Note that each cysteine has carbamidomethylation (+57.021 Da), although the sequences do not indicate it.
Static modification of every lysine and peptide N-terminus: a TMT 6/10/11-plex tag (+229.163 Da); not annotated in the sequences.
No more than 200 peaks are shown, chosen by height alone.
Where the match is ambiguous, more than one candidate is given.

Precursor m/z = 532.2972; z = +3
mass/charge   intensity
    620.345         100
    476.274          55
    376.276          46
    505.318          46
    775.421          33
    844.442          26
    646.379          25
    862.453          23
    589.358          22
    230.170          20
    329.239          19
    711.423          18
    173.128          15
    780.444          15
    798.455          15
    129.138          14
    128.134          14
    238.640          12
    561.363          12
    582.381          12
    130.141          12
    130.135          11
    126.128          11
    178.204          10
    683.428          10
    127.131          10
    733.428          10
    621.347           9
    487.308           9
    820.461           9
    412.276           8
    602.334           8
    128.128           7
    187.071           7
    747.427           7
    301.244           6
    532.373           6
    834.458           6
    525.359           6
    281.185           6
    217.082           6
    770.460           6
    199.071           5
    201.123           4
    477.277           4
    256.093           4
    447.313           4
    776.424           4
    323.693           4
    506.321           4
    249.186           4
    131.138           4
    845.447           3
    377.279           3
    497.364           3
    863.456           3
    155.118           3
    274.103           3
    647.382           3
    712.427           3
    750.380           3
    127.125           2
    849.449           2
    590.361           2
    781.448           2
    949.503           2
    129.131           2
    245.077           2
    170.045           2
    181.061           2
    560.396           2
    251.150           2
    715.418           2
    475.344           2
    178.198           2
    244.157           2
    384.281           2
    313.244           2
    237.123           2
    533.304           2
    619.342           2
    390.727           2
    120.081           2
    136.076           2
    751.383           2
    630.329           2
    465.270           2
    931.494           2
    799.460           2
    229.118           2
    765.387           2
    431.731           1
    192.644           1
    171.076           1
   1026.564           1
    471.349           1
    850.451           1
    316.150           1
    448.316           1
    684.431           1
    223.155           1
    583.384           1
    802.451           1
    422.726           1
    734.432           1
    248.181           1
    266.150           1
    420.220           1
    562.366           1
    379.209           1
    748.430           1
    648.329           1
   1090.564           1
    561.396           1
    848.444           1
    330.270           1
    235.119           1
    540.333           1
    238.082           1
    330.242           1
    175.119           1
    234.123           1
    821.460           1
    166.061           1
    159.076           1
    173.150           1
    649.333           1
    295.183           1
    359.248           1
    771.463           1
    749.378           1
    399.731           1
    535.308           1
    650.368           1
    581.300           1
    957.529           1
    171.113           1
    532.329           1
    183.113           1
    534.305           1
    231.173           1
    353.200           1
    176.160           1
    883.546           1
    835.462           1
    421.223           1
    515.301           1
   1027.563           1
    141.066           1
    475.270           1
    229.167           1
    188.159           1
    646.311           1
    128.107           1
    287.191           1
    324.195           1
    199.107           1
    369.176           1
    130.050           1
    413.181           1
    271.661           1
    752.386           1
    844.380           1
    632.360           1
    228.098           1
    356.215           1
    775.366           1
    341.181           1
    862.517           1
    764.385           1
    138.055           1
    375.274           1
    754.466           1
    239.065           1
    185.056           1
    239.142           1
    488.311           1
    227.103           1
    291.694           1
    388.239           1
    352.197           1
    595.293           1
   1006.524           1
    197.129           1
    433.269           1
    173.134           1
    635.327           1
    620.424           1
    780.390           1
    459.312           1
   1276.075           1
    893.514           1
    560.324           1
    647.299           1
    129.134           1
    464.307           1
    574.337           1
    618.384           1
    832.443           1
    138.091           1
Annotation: 376.28 -> y1, 505.32 -> y2, 620.35 -> y3, 733.43 -> y4, 820.46 -> y5, 949.50 -> y6, 1006.52 -> y7, 329.24 -> b1, 476.27 -> b2, 589.36 -> b3, 646.38 -> b4, 775.42 -> b5, 862.45 -> b6, 1090.56 -> b8, 359.25 -> y1-NH3, 487.31 -> y2-H2O, 244.16 -> y2-H2O^2, 602.33 -> y3-H2O, 715.42 -> y4-H2O, 802.45 -> y5-H2O, 931.49 -> y6-H2O, 412.28 -> b2-CH4SO, 525.36 -> b3-CH4SO, 582.38 -> b4-CH4SO, 711.42 -> b5-CH4SO, 798.46 -> b6-CH4SO, 844.44 -> b6-H2O, 957.53 -> b7-H2O, 1026.56 -> b8-CH4SO, 301.24 -> a1, 561.36 -> a3, 618.38 -> a4, 747.43 -> a5, 834.46 -> a6, 159.08 -> int(GE-CO), 171.11 -> int(IG), 173.13 -> int(SI-CO), 183.11 -> int(SI-H2O), 187.07 -> int(GE), 199.07 -> int(ES-H2O), 201.12 -> int(SI), 217.08 -> int(ES), 229.12 -> int(ID), 245.08 -> int(DE), 256.09 -> int(GES-H2O), 274.10 -> int(GES), 316.15 -> int(SID), 230.17 -> tag ion, 126.13 -> tag reporter, 127.13 -> tag reporter, 127.13 -> tag reporter, 128.13 -> tag reporter, 128.13 -> tag reporter, 129.13 -> tag reporter, 129.13 -> tag reporter, 129.14 -> tag reporter, 130.14 -> tag reporter, 130.14 -> tag reporter, 131.14 -> tag reporter, 231.17 -> tag ion 13C, 330.24 -> b1 13C, 377.28 -> y1 13C, 477.28 -> b2 13C, 488.31 -> y2-H2O 13C, 506.32 -> y2 13C, 562.37 -> a3 13C, 583.38 -> b4-CH4SO 13C, 590.36 -> b3 13C, 621.35 -> y3 13C, 647.38 -> b4 13C, 712.43 -> b5-CH4SO 13C, 734.43 -> y4 13C, 748.43 -> a5 13C, 776.42 -> b5 13C, 799.46 -> b6-CH4SO 13C, 821.46 -> y5 13C, 835.46 -> a6 13C, 845.45 -> b6-H2O 13C, 863.46 -> b6 13C, 1027.56 -> b8-CH4SO 13C
Hits:
1. VM(+15.99)IGESIDEK (very high)
Modified residues: oxidation on M2
Elemental formula: C63[13C]8H121N13[15N]2O23S
Monoisotopic mass: 1593.8690 Da
Backbone bonds with an ion: 9 of 9
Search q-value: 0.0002
Neutral mass: 1593.870 Da
Residues whose order the peaks leave open: none

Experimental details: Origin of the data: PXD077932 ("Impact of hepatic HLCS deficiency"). The sample derives from Mus musculus. Experimental condition: run type: fraction series; material: liver; genotype: Hlcs floxed; time: 24 h fasted; tmt mix: eGFP-injected control and iCre-injected Hlcs liver knockout; fraction: 2. Proteolytic enzyme: trypsin. Tandem mass spectra were obtained on Orbitrap Fusion Lumos by means of HCD fragmentation.